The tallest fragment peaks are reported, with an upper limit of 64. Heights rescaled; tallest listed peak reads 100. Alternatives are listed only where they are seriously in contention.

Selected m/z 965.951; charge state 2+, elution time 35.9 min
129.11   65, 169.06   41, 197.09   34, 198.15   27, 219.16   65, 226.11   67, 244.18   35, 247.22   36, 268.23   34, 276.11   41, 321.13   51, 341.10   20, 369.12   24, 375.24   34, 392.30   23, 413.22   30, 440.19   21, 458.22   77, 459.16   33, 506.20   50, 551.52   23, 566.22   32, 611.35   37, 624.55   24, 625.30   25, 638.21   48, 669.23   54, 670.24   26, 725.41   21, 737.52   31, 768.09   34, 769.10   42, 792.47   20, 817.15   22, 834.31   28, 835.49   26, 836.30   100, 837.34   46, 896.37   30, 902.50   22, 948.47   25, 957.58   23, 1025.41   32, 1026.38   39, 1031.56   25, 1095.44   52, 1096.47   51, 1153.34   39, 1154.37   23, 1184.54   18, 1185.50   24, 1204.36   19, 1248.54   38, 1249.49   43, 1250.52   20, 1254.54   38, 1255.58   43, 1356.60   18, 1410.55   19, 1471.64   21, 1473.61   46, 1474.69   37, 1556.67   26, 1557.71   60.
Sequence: VFQSNTTQEQVYNACAK (0.99)
Molecular formula: C82H127N23O29S; Share of listed intensity explained: 26%; Bonds covered: 10 of 16; Stretches of unproven order: V1-F2, S4-T6, Q10-V11, C15-K17
Interpreted peaks: 321.13: y3, 392.30: y4, 506.20: y5, 669.23: y6, 896.37: y8, 1025.41: y9, 1153.34: y10, 1254.54: y11, 1556.67: y14, 247.22: b2, 375.24: b3, 129.11: y1-H2O, 219.16: a2, 670.24: y6+i, 1154.37: y10+i

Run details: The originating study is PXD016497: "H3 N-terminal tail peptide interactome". This one is from Xenopus laevis. Proteolytic enzyme: trypsin. Instrument = Orbitrap Fusion; fragmentation = HCD. Fragment masses are of low resolution, good to about 0.5 m/z.